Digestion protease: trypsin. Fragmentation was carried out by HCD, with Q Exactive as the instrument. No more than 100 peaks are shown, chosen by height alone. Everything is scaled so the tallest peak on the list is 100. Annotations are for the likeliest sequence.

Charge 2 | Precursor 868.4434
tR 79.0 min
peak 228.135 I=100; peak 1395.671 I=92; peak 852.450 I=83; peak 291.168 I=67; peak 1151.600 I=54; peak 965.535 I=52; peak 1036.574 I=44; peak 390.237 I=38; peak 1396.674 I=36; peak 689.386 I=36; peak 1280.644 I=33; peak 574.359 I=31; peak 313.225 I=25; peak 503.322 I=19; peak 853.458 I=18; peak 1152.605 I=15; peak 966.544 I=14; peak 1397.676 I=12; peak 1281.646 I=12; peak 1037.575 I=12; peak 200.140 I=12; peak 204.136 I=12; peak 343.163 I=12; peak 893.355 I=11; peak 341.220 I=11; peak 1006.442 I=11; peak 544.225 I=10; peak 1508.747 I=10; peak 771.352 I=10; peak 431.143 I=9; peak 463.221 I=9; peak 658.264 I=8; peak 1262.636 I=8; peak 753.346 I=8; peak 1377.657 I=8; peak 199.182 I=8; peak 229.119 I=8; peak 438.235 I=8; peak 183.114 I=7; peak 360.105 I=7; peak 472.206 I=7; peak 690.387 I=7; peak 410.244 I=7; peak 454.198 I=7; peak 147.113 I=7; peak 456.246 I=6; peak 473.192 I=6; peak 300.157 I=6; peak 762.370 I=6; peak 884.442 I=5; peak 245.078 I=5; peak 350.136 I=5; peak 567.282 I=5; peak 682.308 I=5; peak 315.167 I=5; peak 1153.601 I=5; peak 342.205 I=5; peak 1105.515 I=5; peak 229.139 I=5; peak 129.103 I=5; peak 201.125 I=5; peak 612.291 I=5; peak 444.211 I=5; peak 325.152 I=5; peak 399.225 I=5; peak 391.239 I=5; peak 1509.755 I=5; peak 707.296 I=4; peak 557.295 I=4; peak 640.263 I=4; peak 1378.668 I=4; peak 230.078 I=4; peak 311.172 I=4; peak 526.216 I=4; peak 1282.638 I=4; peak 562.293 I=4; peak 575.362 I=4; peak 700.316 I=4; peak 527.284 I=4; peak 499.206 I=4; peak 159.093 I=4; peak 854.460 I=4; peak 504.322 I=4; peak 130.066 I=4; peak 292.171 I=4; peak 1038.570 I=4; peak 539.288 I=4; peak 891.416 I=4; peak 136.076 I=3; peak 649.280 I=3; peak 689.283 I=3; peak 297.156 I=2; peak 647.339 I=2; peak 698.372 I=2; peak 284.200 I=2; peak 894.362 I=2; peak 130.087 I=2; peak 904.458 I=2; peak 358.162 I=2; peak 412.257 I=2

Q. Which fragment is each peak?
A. 147.113 = y1 +K, 204.136 = y2 +G, 291.168 = y3 +S, 390.237 = y4 +V, 503.322 = y5 +L, 574.359 = y6 +A, 689.386 = y7 +D, 852.450 = y8 +Y, 965.535 = y9 +L, 1036.574 = y10 +A, 1151.600 = y11 +D, 1280.644 = y12 +E, 1395.671 = y13 +D, 1508.747 = y14 +I, 228.135 = b3 +GGL, 341.220 = b4 +I, 456.246 = b5 +D, 700.316 = b7 +ED, 771.352 = b8 +A, 884.442 = b9 +L, 129.103 = y1-H2O, 130.087 = y1-NH3, 1262.636 = y12-H2O, 1377.657 = y13-H2O, 438.235 = b5-H2O, 567.282 = b6-H2O, 682.308 = b7-H2O, 753.346 = b8-H2O, 200.140 = a3, 313.225 = a4, 201.125 = int. ID-CO, 229.119 = int. ID, 245.078 = int. DE, 284.200 = int. GLI, 300.157 = int. DAL, 342.205 = int. LID, 350.136 = int. YDA, 358.162 = int. IDE, 360.105 = int. DED, 399.225 = int. GLID, 431.143 = int. DEDA, 463.221 = int. DALY, 473.192 = int. IDED, 136.076 = Imm-Y, 229.139 = b3+i, 292.171 = y3+i, 391.239 = y4+i, 504.322 = y5+i, 575.362 = y6+i, 690.387 = y7+i, 853.458 = y8+i, 854.460 = y8+2i, 966.544 = y9+i, 1037.575 = y10+i, 1038.570 = y10+2i, 1152.605 = y11+i, 1153.601 = y11+2i, 1281.646 = y12+i, 1378.668 = y13-H2O+i, 1396.674 = y13+i, 1397.676 = y13+2i, 1509.755 = y14+i

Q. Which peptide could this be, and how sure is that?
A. GGLIDEDALYDALVSGK [secure, 99%]